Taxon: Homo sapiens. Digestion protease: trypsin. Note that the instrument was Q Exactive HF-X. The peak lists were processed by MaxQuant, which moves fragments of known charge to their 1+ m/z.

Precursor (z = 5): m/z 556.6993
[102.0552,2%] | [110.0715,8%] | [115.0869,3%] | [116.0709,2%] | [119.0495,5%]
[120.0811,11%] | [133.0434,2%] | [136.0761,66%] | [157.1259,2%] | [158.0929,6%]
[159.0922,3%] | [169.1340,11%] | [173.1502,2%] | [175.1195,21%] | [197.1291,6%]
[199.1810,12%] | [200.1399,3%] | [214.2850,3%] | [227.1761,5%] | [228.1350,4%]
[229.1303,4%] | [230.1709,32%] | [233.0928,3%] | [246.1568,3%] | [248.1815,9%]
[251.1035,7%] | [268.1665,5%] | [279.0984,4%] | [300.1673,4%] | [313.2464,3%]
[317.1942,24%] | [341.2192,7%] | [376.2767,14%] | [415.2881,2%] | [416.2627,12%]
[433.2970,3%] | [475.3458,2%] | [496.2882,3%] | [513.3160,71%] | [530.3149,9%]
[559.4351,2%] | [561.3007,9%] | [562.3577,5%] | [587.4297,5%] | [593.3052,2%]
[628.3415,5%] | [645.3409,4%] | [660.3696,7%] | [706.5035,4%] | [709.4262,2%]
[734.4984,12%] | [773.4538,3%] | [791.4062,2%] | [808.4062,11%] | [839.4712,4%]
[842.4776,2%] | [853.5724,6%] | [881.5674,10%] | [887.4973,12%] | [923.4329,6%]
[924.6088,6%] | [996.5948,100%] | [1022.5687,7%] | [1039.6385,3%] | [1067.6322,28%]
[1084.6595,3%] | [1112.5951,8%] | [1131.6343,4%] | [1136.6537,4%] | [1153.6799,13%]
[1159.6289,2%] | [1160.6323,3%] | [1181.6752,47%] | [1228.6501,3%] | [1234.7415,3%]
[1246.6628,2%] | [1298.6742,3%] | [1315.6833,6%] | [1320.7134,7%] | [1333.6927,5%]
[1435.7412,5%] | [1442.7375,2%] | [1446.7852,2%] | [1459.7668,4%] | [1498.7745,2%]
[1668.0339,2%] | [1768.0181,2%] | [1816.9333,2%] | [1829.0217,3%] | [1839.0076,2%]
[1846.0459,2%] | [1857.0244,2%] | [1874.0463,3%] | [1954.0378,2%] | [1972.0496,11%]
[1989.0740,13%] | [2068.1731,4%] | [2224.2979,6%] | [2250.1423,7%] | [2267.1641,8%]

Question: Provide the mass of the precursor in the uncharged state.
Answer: The expression (m/z − 1.00728) × 5 evaluates to 2778.460 Da.

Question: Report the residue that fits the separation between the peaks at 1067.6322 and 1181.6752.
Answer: The gap is 114.0430, which matches asparagine (N), residue mass 114.0429.

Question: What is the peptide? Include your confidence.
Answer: (tmt)-K(tmt)FFDANYDGK(tmt)DYDPVAAR
Match confidence: 99%
Lower-ranked matches: none

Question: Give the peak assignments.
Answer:
120.0811 → immonium F
136.0761 → immonium Y
158.0929 → y1-NH3
169.1340 → int. PV-CO
175.1195 → y1
197.1291 → int. PV
229.1303 → y2-NH3
230.1709 → intact tag
246.1568 → y2
251.1035 → int. YD-CO
268.1665 → int. PVA
279.0984 → int. YD
300.1673 → y3-NH3
317.1942 → y3
415.2881 → int. GK(tmt)
416.2627 → y4
496.2882 → y5-NH3
513.3160 → y5
530.3149 → int. DGK(tmt)
559.4351 → a1
587.4297 → b1
628.3415 → y6
645.3409 → int. DGK(tmt)D
706.5035 → a2
734.4984 → b2
791.4062 → y7
853.5724 → a3
881.5674 → b3
996.5948 → b4
1039.6385 → a5
1067.6322 → b5
1153.6799 → a6
1181.6752 → b6
1246.6628 → y9-NH3
1320.7134 → y10
1435.7412 → y11
1442.7375 → b8-NH3
1459.7668 → b8
1498.7745 → b9-H2O
1846.0459 → a10
1857.0244 → b10-NH3
1874.0463 → b10
1972.0496 → b11-NH3
1989.0740 → b11
2250.1423 → b13-NH3
2267.1641 → b13

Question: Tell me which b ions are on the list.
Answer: b1, b2, b3, b4, b5, b6, b8, b10, b11 and b13.

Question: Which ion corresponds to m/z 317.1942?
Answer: The ion at m/z 317.1942 is y3, corresponding to the last 3 residues (AAR), charge 1+.

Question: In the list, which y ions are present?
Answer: y1, y2, y3, y4, y5, y6, y7, y10 and y11.

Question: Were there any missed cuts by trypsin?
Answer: The count is 2, after K1 and K10.